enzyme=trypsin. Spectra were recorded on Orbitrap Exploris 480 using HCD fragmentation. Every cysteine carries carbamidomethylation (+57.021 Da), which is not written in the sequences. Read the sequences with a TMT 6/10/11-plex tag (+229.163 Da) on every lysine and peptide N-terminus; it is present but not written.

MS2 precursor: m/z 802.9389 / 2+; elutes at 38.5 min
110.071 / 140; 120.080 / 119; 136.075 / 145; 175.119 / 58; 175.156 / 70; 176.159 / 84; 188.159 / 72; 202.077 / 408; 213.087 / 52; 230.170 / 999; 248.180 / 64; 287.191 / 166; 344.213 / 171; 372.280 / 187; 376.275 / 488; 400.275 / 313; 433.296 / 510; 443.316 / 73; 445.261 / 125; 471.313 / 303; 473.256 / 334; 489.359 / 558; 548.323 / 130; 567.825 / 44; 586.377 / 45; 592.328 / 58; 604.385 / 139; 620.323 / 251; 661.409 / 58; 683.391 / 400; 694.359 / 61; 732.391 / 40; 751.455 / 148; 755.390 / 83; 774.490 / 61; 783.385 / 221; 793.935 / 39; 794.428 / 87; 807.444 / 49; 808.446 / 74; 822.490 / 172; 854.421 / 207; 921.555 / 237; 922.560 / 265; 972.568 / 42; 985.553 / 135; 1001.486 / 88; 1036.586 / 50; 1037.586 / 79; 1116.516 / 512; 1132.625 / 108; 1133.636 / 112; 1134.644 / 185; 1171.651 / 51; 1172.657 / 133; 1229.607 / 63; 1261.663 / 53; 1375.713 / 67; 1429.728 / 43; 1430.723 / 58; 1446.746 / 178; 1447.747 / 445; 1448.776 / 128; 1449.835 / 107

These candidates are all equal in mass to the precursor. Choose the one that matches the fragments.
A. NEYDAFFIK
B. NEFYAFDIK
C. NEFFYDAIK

NEFYAFDIK, choice B.

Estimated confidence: very high, 99%
Labelled peaks:
* 376.275 = y1
* 489.359 = y2
* 604.385 = y3
* 751.455 = y4
* 822.490 = y5
* 985.553 = y6
* 1132.625 = y7
* 1261.663 = y8
* 344.213 = b1
* 473.256 = b2
* 620.323 = b3
* 783.385 = b4
* 854.421 = b5
* 1001.486 = b6
* 1116.516 = b7
* 1229.607 = b8
* 586.377 = y3-H2O
* 445.261 = a2
* 592.328 = a3
* 755.390 = a4
* 793.935 = precursor-H2O^2+
* 794.428 = precursor-NH3^2+
* 120.080 = F immonium
* 136.075 = Y immonium
* 230.170 = intact tag
* 1133.636 = y7 M+1